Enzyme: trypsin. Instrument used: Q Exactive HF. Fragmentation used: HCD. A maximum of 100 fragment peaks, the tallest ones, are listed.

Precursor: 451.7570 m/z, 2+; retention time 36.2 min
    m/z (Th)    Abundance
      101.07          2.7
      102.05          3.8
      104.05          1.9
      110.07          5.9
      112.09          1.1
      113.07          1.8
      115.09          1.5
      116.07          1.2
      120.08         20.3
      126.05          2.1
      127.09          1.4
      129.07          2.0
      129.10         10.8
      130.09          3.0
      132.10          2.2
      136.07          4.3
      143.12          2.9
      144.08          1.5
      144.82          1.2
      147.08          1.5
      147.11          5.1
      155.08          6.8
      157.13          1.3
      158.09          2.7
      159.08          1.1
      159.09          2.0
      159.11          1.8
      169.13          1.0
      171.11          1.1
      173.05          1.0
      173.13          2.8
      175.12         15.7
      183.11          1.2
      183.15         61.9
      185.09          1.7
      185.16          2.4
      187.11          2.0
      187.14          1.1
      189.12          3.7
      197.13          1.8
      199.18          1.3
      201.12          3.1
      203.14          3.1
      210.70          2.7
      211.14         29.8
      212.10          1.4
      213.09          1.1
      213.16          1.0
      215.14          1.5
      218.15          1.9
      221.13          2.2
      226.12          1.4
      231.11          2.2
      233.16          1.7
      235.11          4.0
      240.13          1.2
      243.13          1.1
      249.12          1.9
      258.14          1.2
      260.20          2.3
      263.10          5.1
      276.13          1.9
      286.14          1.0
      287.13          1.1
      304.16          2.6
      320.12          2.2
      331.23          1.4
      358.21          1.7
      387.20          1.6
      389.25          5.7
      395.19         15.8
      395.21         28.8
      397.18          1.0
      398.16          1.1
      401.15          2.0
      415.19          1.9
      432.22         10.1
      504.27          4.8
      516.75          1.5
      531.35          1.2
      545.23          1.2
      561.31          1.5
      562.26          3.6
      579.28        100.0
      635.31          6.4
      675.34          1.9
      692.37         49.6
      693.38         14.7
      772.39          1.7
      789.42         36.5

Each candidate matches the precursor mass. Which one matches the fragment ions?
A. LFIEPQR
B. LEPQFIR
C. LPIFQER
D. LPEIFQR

The answer is LPIFQER, option C. b and y ions matched in the spectrum: 3 for A, 4 for B, 8 for C and 5 for D.

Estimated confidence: high
Peak annotations: imm Q = 101.07; imm E = 102.05; imm R-NH3 = 112.09; imm F = 120.08; y1-NH3+ = 158.09; y1+ = 175.12; a2+ = 183.15; b2+ = 211.14; int. FQ = 276.13; y2-NH3+ = 287.13; y2+ = 304.16; int. PIF = 358.21; y6++ = 395.21; y3-NH3+ = 415.19; y3+ = 432.22; y4-NH3+ = 562.26; y4+ = 579.28; y5-NH3+ = 675.34; y5+ = 692.37; y6-NH3+ = 772.39; y6+ = 789.42